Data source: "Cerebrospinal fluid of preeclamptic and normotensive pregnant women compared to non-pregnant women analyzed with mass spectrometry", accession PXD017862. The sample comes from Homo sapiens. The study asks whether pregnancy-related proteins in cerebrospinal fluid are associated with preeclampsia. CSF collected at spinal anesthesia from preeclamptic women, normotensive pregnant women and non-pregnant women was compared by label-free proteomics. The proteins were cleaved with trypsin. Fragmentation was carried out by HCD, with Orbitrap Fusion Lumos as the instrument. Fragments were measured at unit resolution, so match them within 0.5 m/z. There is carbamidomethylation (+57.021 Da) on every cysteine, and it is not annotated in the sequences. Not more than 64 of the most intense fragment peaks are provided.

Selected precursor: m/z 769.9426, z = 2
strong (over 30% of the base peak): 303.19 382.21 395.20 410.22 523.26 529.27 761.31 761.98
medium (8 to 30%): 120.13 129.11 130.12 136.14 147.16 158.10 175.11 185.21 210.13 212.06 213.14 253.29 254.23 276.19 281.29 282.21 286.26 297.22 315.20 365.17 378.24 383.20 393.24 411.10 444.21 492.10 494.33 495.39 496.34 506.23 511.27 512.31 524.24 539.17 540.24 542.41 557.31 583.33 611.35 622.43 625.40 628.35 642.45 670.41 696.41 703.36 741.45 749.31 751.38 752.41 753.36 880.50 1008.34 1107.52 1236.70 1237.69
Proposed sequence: RLLQQGLAQVEAGR [near certain]
Molecular formula: C65H115N23O20; Mass error: +1.2 ppm; Protein match: Neurosecretory protein VGF (VGF, O15240); Position in protein: 295-308; Termini: one end was not made by the enzyme; Order not shown by the fragments: R1-Q4, Q5-G6, L7-A8, Q9-V10, A12-G13
Peak identities: 761.31 precursor-H2O++ | 303.19 y3+ | 1236.70 b11+ | 175.11 y1+ | 129.11 a1+ | 611.35 a5+ | 365.17 b3-H2O+ | 622.43 b5-NH3+ | 1237.69 b11+ M+1 | 253.29 b2-NH3+ | 494.33 b4-NH3+ | 1107.52 b10+ | 880.50 b8+ | 511.27 b4+ | 696.41 b6+ | 158.10 y1-NH3+